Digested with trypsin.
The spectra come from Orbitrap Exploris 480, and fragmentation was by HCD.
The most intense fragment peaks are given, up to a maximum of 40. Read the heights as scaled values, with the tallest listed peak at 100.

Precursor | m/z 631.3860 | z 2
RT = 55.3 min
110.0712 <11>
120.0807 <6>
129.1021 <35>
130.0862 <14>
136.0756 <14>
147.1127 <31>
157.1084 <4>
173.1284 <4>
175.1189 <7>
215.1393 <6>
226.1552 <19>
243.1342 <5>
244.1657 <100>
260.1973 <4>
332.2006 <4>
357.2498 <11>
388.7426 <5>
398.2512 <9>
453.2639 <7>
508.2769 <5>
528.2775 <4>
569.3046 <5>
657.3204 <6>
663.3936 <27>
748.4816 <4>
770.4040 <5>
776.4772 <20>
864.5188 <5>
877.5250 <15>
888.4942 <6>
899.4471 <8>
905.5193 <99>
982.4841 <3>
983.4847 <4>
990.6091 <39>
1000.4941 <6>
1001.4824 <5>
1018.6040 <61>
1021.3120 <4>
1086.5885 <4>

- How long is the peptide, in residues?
  The peptide is 11 residues long.

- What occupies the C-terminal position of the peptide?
  Lysine, symbol K.

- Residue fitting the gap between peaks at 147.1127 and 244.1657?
  Taking the difference yields 97.0530, in agreement with proline (P), residue mass 97.0528.

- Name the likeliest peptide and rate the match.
  - RQLPPALELPK, probability 0.99

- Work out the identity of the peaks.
  129.10 is y1-H2O | 130.09 is y1-NH3 | 147.11 is y1 | 215.14 is internal LE-CO | 226.16 is y2-H2O | 243.13 is internal LE | 244.17 is y2 | 332.20 is b6(2+) | 357.25 is y3 | 388.74 is b7(2+) | 398.25 is b3 | 453.26 is b8(2+) | 508.28 is internal PPALE | 663.39 is b6 | 748.48 is a7 | 776.48 is b7 | 864.52 is y8 | 877.53 is a8 | 888.49 is b8-NH3 | 905.52 is b8 | 990.61 is a9 | 1018.60 is b9

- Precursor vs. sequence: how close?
  Expected m/z 631.3850; deviation +1.6 ppm.

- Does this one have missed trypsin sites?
  No cut occurred after R1, so the count is 1.

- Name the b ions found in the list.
  b3, b6, b7, b8 and b9.

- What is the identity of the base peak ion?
  The peak at m/z 244.1657 is assigned to y2, which represents the last 2 residues (PK), charge 1+.